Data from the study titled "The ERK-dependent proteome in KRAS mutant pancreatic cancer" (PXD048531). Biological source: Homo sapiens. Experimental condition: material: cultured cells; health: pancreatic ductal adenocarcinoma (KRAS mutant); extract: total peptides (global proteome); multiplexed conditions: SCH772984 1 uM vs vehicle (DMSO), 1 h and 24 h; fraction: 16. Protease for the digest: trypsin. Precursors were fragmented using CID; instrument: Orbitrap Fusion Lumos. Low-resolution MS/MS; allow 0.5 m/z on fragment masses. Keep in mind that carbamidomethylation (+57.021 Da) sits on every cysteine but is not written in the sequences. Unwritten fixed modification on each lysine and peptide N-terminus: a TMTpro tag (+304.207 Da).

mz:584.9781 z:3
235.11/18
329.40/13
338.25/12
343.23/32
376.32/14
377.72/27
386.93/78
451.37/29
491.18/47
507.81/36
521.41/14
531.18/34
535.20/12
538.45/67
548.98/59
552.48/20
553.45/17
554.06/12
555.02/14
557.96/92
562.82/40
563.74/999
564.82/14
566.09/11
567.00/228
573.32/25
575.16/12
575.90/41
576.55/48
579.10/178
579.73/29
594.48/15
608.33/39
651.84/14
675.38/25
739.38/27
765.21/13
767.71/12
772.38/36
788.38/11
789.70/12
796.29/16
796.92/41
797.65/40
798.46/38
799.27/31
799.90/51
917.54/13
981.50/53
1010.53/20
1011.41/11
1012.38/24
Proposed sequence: ASM(ox)ENQPHSK
Estimated confidence: near certain
Chemical formula: C61[13C]14H123N17[15N]4O24S | Theoretical neutral mass: 1751.9122 Da | Intensity explained: 57% | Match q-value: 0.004 | Protein: Fatty acid CoA ligase Acsl3 (ACSL3, O95573) | Residues: 266-275 | Measured neutral mass: 1751.912 Da | Order not fixed by the main ion series: A1-E4, N5-Q6
Peak labels:
- 386.93: y4²⁺
- 451.37: y1
- 491.18: b6²⁺
- 507.81: y6²⁺
- 538.45: y2
- 563.74: y7-H2O²⁺ or y7-NH3²⁺
- 579.10: prec-H2O³⁺
- 608.33: b8²⁺
- 675.38: y3
- 739.38: b4
- 772.38: y4
- 981.50: b6